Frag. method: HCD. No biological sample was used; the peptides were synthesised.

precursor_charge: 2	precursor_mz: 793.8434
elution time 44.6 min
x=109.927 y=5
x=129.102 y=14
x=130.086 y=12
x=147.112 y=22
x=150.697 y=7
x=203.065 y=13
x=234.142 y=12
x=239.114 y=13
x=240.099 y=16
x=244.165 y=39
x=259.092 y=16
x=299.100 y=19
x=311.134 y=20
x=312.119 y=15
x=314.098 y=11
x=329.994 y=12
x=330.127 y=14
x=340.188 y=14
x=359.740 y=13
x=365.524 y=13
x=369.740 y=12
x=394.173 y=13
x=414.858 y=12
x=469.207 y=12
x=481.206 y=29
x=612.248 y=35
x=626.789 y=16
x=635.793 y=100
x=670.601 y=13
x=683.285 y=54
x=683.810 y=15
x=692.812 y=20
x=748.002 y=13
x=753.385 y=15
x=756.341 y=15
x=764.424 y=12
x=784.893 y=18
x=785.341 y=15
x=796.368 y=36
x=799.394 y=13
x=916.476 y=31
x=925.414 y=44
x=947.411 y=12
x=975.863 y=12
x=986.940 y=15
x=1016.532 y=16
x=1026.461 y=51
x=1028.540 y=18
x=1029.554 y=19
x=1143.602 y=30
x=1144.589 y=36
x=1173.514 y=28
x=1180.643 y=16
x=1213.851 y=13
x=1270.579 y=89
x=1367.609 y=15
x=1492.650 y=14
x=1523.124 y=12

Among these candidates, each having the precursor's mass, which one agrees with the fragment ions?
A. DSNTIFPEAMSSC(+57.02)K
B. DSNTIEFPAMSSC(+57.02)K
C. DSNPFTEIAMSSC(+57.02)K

Answer: C, DSNPFTEIAMSSC(+57.02)K. The matched b and y ions number 9 for A, 9 for B and 13 for C.

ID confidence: 99%
What each peak is: y1-H2O 129.102, y1-NH3 130.086, y1 147.112, b2 203.065, b3-H2O 299.100, y3 394.173, y4 481.206, y5 612.248, y11-H2O++ 626.789, y11++ 635.793, y6 683.285, y12-H2O++ 683.810, y12++ 692.812, prec-NH3++ 785.341, y7 796.368, y8 925.414, y9 1026.461, y10 1173.514, y11 1270.579, y12-NH3 1367.609